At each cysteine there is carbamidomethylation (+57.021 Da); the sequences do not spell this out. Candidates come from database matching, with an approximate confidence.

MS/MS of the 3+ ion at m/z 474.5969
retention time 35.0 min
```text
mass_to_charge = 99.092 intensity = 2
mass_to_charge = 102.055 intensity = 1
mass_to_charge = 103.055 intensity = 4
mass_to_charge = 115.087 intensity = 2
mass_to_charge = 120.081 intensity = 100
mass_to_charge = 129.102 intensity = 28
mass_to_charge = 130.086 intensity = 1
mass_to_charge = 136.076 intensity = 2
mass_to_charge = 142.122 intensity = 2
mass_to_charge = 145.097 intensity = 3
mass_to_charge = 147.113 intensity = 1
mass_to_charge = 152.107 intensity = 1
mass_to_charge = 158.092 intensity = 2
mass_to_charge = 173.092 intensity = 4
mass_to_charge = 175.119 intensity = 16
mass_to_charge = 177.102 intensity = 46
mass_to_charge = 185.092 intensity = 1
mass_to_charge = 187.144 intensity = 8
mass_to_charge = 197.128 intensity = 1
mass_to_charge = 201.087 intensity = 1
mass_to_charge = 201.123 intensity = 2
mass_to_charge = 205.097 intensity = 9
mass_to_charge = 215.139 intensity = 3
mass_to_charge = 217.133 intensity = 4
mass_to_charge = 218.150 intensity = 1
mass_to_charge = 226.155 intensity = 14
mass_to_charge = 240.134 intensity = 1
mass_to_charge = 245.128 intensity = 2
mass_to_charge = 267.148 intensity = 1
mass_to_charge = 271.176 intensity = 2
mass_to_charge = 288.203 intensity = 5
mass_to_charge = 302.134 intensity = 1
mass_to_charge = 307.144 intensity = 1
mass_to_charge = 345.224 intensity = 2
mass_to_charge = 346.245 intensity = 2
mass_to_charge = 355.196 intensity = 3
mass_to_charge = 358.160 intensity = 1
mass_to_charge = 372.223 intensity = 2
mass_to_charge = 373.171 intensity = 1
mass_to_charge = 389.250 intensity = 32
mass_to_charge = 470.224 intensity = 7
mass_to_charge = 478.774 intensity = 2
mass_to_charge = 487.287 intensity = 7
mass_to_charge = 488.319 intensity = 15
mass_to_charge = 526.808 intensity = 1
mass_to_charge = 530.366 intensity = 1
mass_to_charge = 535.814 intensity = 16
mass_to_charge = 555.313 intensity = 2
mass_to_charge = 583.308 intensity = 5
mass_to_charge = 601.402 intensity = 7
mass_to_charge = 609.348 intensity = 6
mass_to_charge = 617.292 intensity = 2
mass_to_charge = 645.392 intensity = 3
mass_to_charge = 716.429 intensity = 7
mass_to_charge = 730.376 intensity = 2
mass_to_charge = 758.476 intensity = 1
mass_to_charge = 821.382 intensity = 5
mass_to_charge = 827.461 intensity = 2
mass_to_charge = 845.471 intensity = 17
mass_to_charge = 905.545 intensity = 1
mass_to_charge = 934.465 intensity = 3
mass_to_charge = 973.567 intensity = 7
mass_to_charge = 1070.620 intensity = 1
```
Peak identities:
175.12	y1 +R
288.20	y2 +L
389.25	y3 +T
488.32	y4 +V
601.40	y5 +L
716.43	y6 +D
845.47	y7 +E
973.57	y8 +K
487.29	y8^2
1070.62	y9 +P
535.81	y9^2
609.35	y10^2 +F
205.10	b2 +GF
821.38	b7
934.47	b8 +L
158.09	y1-NH3
271.18	y2-NH3
372.22	y3-NH3
827.46	y7-H2O
478.77	y8-NH3^2
526.81	y9-H2O^2
177.10	a2
187.14	internal TL-CO
197.13	internal TL-H2O
201.12	internal VT
215.14	internal TL
217.13	internal FP-CO
226.16	internal PK
245.13	internal FP
355.20	internal PKE
358.16	internal EDL
373.17	internal KED
470.22	internal PKED
583.31	internal PKEDL
102.06	E immonium
120.08	F immonium
ID: GFFPKEDLVTLR
Probability correct: 99%
PTMs: none | Theoretical neutral mass: 1420.7715 Da | Precursor mass error: -1.8 ppm | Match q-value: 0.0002 | Protein match: Transketolase 1 (tktA, C7GFA3) | Residues: 81-92 | Species: Roseburia intestinalis | Stretches of unproven order: G1-F2

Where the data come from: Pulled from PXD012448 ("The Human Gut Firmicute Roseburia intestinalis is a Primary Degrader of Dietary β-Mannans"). Biological source: Roseburia intestinalis L1-82. Mid-exponential cultures; bead-beating lysis, TCA precipitation, SDS-PAGE cut into five slices, in-gel tryptic digestion, C18 ZipTip desalting; nanoLC-MS/MS on Q Exactive; MaxQuant label-free quantification. Protein digestion was performed with trypsin. Spectra from Q Exactive, fragmentation method HCD.